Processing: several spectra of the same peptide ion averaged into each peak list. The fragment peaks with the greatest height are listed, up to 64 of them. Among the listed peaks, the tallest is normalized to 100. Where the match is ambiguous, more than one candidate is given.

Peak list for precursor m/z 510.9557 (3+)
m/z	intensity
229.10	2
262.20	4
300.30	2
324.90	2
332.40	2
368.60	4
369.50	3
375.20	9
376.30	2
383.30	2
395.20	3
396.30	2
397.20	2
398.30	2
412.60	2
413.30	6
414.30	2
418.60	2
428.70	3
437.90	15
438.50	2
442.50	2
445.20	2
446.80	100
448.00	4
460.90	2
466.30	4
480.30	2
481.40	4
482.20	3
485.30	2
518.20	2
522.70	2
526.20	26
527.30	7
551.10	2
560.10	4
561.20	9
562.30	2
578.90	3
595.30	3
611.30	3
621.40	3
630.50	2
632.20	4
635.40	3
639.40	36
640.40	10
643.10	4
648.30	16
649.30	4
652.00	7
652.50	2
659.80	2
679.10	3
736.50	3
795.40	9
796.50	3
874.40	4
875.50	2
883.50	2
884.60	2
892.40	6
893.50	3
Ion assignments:
| m/z | ion |
|---|---|
| 262.20 | y2 |
| 375.20 | y3 |
| 561.20 | y5 |
| 648.30 | y6 |
| 795.40 | y7 |
| 398.30 | y7^2 |
| 892.40 | y8 |
| 446.80 | y8^2 |
| 595.30 | y11^2 |
| 652.00 | y12^2 |
| 229.10 | b2 |
| 413.30 | b4 |
| 526.20 | b5 |
| 639.40 | b6 |
| 736.50 | b7 |
| 883.50 | b8 |
| 635.40 | b12^2 |
| 437.90 | y8-H2O^2 |
| 395.20 | b4-H2O |
| 621.40 | b6-H2O |
| 376.30 | y3 iso1 |
| 414.30 | b4 iso1 |
| 527.30 | b5 iso1 |
| 562.30 | y5 iso1 |
| 640.40 | b6 iso1 |
| 649.30 | y6 iso1 |
| 796.50 | y7 iso1 |
| 893.50 | y8 iso1 |
Peptide: IDLALLPFSDALSR, 99%
Modifications: none | Formula: C70H115N17O21 | Order not fixed by the main ion series: I1-D2, D10-A11, S13-R14

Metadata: The material is from Escherichia coli. Fragmentation type: CID. Fragments were measured at unit resolution, so match them within 0.5 m/z.